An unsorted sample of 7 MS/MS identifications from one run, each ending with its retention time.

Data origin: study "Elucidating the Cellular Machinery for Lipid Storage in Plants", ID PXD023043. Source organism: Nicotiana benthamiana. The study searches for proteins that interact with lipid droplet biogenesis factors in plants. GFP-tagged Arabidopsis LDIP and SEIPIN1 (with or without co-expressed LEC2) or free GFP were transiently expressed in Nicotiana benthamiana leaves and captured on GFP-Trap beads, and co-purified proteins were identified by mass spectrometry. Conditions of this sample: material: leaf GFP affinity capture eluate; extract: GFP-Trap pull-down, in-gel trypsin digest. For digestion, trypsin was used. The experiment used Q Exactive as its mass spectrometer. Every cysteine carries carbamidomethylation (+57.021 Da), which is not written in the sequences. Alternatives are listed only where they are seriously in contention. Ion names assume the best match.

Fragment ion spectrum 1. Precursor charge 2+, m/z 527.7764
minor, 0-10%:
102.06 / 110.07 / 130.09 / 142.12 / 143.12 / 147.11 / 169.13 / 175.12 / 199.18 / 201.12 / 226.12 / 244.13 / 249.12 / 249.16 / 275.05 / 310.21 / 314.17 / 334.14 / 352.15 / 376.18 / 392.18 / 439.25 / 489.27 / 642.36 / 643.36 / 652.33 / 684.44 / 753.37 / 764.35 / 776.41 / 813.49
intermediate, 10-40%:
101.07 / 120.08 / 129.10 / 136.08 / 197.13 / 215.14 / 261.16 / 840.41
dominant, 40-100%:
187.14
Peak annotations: 129.10: y(1)-H2O, 130.09: y(1)-NH3, 136.08: Imm-Y, 147.11: y(1), 187.14: a(2), 197.13: b(2)-H2O, 201.12: internal IS, 215.14: b(2), 244.13: y(2)-NH3, 261.16: y(2), 334.14: internal STY-H2O, 352.15: internal STY, 376.18: y(3), 392.18: internal YLD, 489.27: y(4), 652.33: y(5), 753.37: y(6), 840.41: y(7)
Suggested sequence: TISTYLDNK (confidence 99%)
tR = 27.5 min

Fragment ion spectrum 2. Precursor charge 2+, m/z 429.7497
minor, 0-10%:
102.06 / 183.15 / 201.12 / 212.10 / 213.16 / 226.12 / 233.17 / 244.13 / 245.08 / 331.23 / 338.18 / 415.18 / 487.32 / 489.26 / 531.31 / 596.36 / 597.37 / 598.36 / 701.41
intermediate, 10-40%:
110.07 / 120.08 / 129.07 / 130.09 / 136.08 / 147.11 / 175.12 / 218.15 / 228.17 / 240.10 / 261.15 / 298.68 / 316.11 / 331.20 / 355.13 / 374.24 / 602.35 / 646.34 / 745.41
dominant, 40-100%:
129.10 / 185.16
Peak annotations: 102.06: Imm-E, 129.10: y(1)-H2O, 130.09: y(1)-NH3, 147.11: y(1), 185.16: a(2), 201.12: y(2)-NH3, 213.16: b(2), 218.15: y(2), 316.11: internal DEA, 331.23: y(3), 415.18: internal VDEA, 531.31: y(5), 646.34: y(6), 745.41: y(7)
Suggested sequence: IVDEAIAK (confidence 99%)
tR = 19.5 min

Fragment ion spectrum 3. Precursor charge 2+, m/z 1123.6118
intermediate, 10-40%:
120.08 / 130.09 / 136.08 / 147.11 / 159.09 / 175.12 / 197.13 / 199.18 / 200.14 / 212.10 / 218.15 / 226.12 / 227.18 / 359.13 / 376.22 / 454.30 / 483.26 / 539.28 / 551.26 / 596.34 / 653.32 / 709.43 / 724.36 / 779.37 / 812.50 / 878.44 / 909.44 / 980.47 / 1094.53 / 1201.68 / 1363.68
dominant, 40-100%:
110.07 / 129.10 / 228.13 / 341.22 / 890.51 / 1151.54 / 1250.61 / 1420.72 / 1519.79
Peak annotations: 129.10: y(1)-H2O, 130.09: y(1)-NH3, 136.08: Imm-Y, 147.11: y(1), 199.18: a(2), 200.14: y(2)-H2O, 218.15: y(2), 227.18: b(2), 228.13: internal IN, 341.22: b(3), 376.22: y(4), 454.30: b(4), 539.28: y(5), 653.32: y(6), 709.43: b(7)-H2O, 724.36: y(7), 909.44: y(9), 980.47: y(10), 1094.53: y(11), 1151.54: y(12), 1250.61: y(13), 1420.72: y(15), 1519.79: y(16)
Suggested sequence: IINISSVVGLVGNAGQANYSAAK (confidence 99%)
tR = 52.7 min

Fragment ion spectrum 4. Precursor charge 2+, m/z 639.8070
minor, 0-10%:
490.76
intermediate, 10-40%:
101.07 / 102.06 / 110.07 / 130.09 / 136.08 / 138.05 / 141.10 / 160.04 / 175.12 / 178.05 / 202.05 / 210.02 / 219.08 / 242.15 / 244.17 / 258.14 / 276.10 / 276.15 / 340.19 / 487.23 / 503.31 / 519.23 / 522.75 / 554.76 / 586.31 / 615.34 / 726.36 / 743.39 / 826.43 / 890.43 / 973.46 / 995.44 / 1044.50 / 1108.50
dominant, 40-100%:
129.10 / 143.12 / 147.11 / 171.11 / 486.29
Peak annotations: 101.07: Imm-Q, 102.06: Imm-E, 129.10: y(1)-H2O, 130.09: y(1)-NH3, 143.12: a(2), 147.11: y(1), 171.11: b(2), 219.08: internal AM(+15.99), 242.15: b(3), 258.14: y(2)-H2O, 276.10: internal M(+15.99)Q, 276.15: y(2), 340.19: internal EPL, 486.29: y(4), 487.23: y(8)-CH4SO^2+, 519.23: y(8)^2+, 522.75: y(9)-CH4SO^2+, 554.76: y(9)^2+, 615.34: y(5), 726.36: y(6)-NH3, 743.39: y(6), 826.43: y(7)-CH4SO, 890.43: y(7), 1044.50: y(9)-CH4SO, 1108.50: y(9)
Suggested sequence: AVAM(+15.99)M(+15.99)QEPLEK (confidence 99%)
tR = 18.1 min

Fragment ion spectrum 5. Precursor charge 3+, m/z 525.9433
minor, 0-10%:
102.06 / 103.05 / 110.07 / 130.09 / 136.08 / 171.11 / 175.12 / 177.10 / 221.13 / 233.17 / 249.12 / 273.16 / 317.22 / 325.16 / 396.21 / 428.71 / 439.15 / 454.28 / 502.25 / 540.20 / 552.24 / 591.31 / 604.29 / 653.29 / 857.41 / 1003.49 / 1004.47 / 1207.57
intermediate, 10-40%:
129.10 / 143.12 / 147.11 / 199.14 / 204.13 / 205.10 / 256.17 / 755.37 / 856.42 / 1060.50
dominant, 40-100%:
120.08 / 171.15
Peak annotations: 102.06: Imm-E, 110.07: Imm-H, 120.08: Imm-F, 129.10: y(1)-H2O, 130.09: y(1)-NH3, 143.12: internal GI-CO, 147.11: y(1), 171.11: internal GI, 171.15: a(2), 177.10: internal FG-CO, 199.14: b(2), 204.13: y(2), 205.10: internal FG, 221.13: internal FT-CO, 249.12: internal FT, 256.17: b(3), 317.22: y(3), 428.71: y(8)^2+, 439.15: internal GEDH, 454.28: y(4), 502.25: y(9)^2+, 604.29: y(11)^2+, 755.37: y(7), 856.42: y(8), 1003.49: y(9), 1060.50: y(10), 1207.57: y(11)
Suggested sequence: VVGIFGFTGEDHIGK (confidence 99%)
tR = 43.3 min

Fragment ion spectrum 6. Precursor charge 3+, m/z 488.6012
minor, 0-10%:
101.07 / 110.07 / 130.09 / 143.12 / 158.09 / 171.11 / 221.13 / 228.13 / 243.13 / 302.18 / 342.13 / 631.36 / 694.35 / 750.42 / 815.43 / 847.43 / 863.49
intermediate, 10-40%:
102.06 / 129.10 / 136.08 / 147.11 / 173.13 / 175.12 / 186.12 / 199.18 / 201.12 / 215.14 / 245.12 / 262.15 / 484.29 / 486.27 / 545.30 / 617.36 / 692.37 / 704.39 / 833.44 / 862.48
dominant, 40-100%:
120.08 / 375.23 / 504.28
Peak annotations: 102.06: Imm-E, 120.08: Imm-F, 158.09: y(1)-NH3, 173.13: internal SL-CO, 175.12: y(1), 186.12: b(2), 201.12: internal SL, 215.14: internal LE-CO, 228.13: internal LN, 243.13: internal LE, 245.12: y(2)-NH3, 262.15: y(2), 375.23: y(3), 484.29: b(5), 486.27: y(4)-H2O, 504.28: y(4), 617.36: y(5), 631.36: b(6), 704.39: y(6), 815.43: y(7)-H2O, 833.44: y(7), 847.43: b(8)
Suggested sequence: GKLNAFESLELSR (confidence 99%)
tR = 37.6 min

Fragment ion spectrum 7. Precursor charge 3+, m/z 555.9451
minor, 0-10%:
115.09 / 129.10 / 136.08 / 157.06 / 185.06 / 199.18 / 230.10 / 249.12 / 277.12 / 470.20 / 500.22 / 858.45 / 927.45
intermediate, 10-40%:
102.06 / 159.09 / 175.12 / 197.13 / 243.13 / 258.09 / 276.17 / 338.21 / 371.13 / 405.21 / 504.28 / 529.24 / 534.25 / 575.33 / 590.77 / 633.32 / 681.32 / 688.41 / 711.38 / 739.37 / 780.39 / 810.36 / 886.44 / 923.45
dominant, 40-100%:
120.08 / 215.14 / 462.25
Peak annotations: 102.06: Imm-E, 120.08: Imm-F, 175.12: y(1), 405.21: y(3), 504.28: y(4), 529.24: b(5), 633.32: y(5), 711.38: a(7), 739.37: b(7), 780.39: y(6), 858.45: a(8), 886.44: b(8), 927.45: y(7)
Suggested sequence: REDAGPLFFEVTER (confidence 99%)
tR = 42.4 min